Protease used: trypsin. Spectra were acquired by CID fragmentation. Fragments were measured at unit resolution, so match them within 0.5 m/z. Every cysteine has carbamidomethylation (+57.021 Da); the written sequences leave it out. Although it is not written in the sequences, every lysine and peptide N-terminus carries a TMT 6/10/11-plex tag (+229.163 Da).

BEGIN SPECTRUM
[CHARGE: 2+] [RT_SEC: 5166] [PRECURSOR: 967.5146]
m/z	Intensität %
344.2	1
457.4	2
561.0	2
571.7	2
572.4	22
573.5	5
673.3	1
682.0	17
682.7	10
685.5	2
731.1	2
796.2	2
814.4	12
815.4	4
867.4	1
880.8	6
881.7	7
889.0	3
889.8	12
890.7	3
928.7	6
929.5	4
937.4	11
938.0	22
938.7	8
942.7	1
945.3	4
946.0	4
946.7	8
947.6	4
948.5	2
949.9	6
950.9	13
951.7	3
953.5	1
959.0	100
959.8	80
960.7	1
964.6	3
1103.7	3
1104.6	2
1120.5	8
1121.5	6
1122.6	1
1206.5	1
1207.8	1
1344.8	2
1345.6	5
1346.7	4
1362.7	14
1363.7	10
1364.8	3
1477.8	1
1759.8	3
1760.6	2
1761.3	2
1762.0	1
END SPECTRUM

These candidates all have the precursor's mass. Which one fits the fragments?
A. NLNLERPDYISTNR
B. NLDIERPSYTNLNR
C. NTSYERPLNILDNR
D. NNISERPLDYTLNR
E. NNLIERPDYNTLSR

NLDIERPSYTNLNR, candidate B.

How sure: 99%
Annotation: 344.2: b1 | 457.4: b2 | 572.4: b3 | 573.5: b3 iso1 | 682.0: y11++ | 685.5: b4 | 814.4: b5 | 815.4: b5 iso1 | 953.5: b6-NH3 | 964.6: y8 | 1103.7: y9-NH3 | 1104.6: y9-NH3 iso1 | 1120.5: y9 | 1121.5: y9 iso1 | 1344.8: y11-H2O | 1345.6: y11-NH3 | 1346.7: y11-NH3 iso1 | 1362.7: y11 | 1363.7: y11 iso1 | 1759.8: b13 | 1760.6: b13 iso1